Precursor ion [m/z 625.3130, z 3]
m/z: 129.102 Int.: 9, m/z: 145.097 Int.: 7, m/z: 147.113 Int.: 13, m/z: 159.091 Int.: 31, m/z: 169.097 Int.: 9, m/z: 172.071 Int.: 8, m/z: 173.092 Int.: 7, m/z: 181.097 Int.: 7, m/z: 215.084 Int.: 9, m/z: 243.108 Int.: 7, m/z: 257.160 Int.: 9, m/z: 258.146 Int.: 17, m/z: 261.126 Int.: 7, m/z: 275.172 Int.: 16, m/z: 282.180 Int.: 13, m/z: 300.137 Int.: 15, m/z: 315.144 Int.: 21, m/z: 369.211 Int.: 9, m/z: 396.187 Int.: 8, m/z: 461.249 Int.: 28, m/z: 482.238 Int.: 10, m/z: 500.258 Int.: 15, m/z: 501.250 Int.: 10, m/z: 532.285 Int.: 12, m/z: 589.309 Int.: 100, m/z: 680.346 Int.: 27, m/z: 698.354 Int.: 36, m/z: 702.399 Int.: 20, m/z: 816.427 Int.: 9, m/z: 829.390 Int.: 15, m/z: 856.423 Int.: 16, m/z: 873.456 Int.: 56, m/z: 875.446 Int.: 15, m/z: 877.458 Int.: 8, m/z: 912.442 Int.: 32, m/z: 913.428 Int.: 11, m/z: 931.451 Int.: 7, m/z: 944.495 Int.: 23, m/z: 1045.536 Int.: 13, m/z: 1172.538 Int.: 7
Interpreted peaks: 147.113 [y1 +K], 275.172 [y2 +Q], 461.249 [y3 +W], 532.285 [y4 +A], 589.309 [y5 +G], 702.399 [y6 +I], 816.427 [y7 +N], 873.456 [y8 +G], 944.495 [y9 +A], 1045.536 [y10 +T], 300.137 [b3 +MPA], 500.258 [b5 +LS], 698.354 [b7 +PT], 829.390 [b8 +M], 1172.538 [b12], 129.102 [y1-H2O], 257.160 [y2-H2O], 258.146 [y2-NH3], 856.423 [y8-NH3], 482.238 [b5-H2O], 680.346 [b7-H2O], 912.442 [b9-H2O], 145.097 [internal TA-CO], 169.097 [internal PA], 172.071 [internal GN], 173.092 [internal TA], 243.108 [internal AGN], 282.180 [internal PAL], 315.144 [internal WQ], 369.211 [internal PALS], 159.091 [imm. W]
Proposed sequence: MPALSPTMTAGNIGAWQK
Confidence: secure
Alternative assignments: nothing close
Chemical formula: C82H132N22O24S2; Error: -2.9 ppm; Matched intensity: 88%; Bond coverage: 13 of 17; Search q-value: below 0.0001; Species: Sordaria macrospora; Measured neutral mass: 1872.917 Da; Residues the ladder does not order: M1-A3, L4-S5, P6-T7

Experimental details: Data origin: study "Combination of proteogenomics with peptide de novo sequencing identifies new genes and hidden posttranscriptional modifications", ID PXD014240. The analysed material came from Sordaria macrospora. Conditions of this sample: strain: R19027 (wild type); genotype: wild type; genome: PRJNA391581; material: mycelium; time: 7 days; medium: BMM liquid medium; method: trypsin digestion, pH 8. Enzyme used for proteolysis: trypsin.